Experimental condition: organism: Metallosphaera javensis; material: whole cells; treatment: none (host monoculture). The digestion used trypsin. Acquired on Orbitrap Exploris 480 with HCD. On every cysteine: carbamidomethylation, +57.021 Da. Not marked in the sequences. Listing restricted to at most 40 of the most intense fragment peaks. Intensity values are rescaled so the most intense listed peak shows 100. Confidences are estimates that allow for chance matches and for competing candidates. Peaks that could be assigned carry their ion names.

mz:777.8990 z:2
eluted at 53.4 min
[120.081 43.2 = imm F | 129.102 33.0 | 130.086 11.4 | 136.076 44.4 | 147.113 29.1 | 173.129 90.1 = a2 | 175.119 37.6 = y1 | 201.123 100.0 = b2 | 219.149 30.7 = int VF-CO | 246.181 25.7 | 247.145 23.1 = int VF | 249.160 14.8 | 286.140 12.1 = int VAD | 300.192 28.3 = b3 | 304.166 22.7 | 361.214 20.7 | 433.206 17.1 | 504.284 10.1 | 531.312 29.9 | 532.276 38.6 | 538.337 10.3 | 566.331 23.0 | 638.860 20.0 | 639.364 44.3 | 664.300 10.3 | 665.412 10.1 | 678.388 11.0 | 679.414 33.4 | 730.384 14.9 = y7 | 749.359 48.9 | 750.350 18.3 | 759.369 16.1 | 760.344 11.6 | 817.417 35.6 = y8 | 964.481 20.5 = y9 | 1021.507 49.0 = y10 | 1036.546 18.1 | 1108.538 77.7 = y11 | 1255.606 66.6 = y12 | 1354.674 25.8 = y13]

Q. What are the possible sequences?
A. TVVFSGFSAQAVADR (0.99)